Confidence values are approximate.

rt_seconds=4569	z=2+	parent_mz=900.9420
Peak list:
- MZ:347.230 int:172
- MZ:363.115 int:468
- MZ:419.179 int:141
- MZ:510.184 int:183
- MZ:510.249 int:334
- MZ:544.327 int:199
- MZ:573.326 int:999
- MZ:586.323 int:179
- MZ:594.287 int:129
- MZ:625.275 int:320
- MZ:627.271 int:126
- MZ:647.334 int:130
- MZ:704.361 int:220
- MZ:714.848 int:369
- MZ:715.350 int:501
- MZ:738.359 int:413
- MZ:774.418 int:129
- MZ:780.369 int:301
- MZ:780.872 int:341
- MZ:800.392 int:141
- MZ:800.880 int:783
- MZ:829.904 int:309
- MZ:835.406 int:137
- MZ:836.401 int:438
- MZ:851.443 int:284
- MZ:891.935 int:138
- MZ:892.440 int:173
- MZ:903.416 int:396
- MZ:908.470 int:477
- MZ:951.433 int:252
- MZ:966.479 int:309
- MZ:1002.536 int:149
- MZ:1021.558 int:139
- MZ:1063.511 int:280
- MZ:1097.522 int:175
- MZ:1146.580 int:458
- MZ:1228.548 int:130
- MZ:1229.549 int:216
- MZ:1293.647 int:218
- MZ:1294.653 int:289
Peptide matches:
* AAVMHDILDMMPESIK: 99%
PTMs: none | Formula: C77H129N19O24S3 | Calculated mass: 1799.8620 Da | Mass error: +4.1 ppm | Bonds covered: 11 of 15 | Neutral mass: 1799.869 Da
Peak assignments:
mz,ion
347.230,y3
510.249,b5
573.326,y5
625.275,b6
704.361,y6
714.848,y12++
715.350,y12++ iso1
738.359,b7
780.369,y13++
780.872,y13++ iso1
829.904,y14++
835.406,y7
851.443,b8
891.935,precursor-H2O++
892.440,precursor-NH3++
966.479,b9
1063.511,y9
1097.522,b10
1228.548,b11

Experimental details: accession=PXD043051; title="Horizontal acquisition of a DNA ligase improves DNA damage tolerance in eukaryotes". The sample material stems from Adineta vaga. Recorded for this sample: material: whole animal soluble protein extract. Digestion of the proteins employed trypsin. Data were collected on timsTOF Pro.